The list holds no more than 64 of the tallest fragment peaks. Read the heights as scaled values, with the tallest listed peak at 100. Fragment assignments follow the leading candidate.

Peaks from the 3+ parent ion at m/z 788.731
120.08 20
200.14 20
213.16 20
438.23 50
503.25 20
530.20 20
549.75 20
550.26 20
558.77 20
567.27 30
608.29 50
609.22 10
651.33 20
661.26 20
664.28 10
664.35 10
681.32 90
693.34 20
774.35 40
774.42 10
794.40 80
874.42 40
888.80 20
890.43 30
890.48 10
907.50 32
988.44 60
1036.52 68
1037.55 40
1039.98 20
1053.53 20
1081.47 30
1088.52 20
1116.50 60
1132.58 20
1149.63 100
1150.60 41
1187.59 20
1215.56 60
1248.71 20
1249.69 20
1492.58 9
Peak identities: y3 +YQK 438.23, y4 +E 567.27, y5 +N 681.32, y6 +L 794.40, y7 +L 907.50, y8 +E 1036.52, y9 +L 1149.63, b6 774.35, b8 +VD 988.44, b9 +Q 1116.50, b10 +V 1215.56, b10²⁺ 608.29, y4-NH3 550.26, y5-NH3 664.28, y7-NH3 890.48, y9-NH3 1132.58, b9-H2O²⁺ 549.75, internal-VL 213.16
Best match: LMREEDVDQVLELLNEYQK
Reliability: secure
Share of listed intensity explained: 61% | Bond coverage: 10 of 18 | Measured neutral mass: 2363.171 Da

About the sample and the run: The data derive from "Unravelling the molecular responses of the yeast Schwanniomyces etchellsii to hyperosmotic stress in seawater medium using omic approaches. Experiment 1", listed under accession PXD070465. The sample: organism: Schwanniomyces etchellsii; strain: CECT 11406; material: yeast cells. Cleaved with trypsin. Source instrument: TripleTOF 6600+.